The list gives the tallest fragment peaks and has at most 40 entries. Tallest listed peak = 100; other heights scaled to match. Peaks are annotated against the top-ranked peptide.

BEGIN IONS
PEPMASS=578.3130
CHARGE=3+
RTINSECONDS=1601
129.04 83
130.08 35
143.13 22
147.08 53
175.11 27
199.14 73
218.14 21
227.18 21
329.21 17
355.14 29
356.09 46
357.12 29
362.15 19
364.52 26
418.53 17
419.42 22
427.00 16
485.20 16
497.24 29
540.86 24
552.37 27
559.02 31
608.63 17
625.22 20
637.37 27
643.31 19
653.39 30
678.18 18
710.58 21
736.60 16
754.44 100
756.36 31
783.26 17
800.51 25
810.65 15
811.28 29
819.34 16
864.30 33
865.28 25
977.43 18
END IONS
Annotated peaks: 129.04 (y(1)-H2O); 147.08 (y(1)); 362.15 (y(3)); 419.42 (y(4)); 540.86 (y(15)+++); 625.22 (b(6)-H2O); 643.31 (b(6)); 653.39 (y(12)++); 756.36 (b(7)); 810.65 (y(15)++); 864.30 (y(8)); 977.43 (y(9))
Call: LKEGQSIIGLQM[Oxidation]GTNK, high
Monoisotopic mass: 1731.9189 Da; Mass error: -1.0 ppm; Intensity explained: 32%; Protein: Transgelin (tagln2.L, A0A1L8FCQ5); Residues: 165-180; Taxon: Xenopus laevis

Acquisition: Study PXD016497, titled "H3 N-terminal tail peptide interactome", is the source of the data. The sample is from Xenopus laevis. The sample: material: egg extract; extract: biotinylated H3.3 N-terminal tail peptide pull-down, streptavidin beads. Proteolytic enzyme: trypsin. Acquired on Orbitrap Fusion with HCD. Fragment m/z values are accurate only to about 0.5.